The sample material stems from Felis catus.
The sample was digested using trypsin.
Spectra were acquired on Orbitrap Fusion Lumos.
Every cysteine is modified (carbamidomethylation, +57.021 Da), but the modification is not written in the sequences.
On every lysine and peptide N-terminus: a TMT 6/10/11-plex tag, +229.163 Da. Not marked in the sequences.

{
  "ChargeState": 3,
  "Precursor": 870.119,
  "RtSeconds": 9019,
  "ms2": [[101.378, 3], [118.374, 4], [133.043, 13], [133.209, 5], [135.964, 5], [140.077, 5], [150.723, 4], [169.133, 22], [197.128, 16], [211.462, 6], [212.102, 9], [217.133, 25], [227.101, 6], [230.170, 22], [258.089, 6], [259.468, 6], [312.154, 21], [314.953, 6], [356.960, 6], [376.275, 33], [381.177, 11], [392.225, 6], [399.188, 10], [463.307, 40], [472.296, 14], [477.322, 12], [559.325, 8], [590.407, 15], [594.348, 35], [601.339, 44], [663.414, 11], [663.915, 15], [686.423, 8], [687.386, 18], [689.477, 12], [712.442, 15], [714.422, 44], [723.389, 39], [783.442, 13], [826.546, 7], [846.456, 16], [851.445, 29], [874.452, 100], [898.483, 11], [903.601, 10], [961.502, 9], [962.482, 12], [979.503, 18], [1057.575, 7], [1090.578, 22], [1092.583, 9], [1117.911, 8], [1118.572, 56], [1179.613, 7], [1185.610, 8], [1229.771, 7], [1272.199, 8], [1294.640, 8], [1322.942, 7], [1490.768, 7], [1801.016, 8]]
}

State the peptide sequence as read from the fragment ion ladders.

The neutral mass of the precursor (m/z 870.119, 3+) is 2607.335 Da.

The y series is read from the C-terminus and starts from water plus a proton (19.018):
y1 376.275: +357.257 = K(+229.16)
y2 463.307: +87.032 = S
y3 594.348: +131.041 = M
y4 723.389: +129.041 = E
y5 851.445: +128.056 = Q
y6 979.503: +128.058 = Q
y7 1092.583: +113.080 = L/I
y8 1179.613: +87.030 = S
y9 1294.640: +115.027 = D
y11 1490.768: +196.128 = tentatively P + V, order unknown
Delta mass, final y ion to intact peptide (MH+): 1117.57 = a gap that this step does not resolve

Reading from the N-terminal end, the b series starts at a proton (1.007):
b2 472.296: +471.289 = tentatively E + L/I, after taking off the terminal +229.16, order unknown
b3 601.339: +129.043 = E
b4 714.422: +113.083 = L/I
b5 874.452: +160.030 = C(+57.02)
b7 1118.572: +244.120 = tentatively F + P, or L/I + M, order unknown

That gives <471.289>ELC<244.120><196.128>DSLQQEMSK; these steps do not settle the rest. Mass does not tell L from I, so L stands for either.

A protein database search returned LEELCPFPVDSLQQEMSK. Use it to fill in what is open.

471.289: (+229.16)-LE, 471.290 by calculation
244.120: PF, 244.121 by calculation
196.128: PV, 196.121 by calculation
Whole peptide: calculated 2607.333 Da, measured 2607.335.

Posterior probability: 99%
Identified fragments: Imm-C(cam) 133.043 | internal PV-CO 169.133 | internal PV 197.128 | intact tag 230.170 | internal CP 258.089 | internal PVD 312.154 | y1 376.275 | internal PVDS 399.188 | y2 463.307 | b2 472.296 | y3 594.348 | b3 601.339 | a4 686.423 | b4 714.422 | y4 723.389 | a5 846.456 | y5 851.445 | b5 874.452 | y6-H2O 961.502 | y6-NH3 962.482 | y6 979.503 | a7 1090.578 | y7 1092.583 | b7 1118.572 | y8 1179.613 | y9 1294.640 | y11 1490.768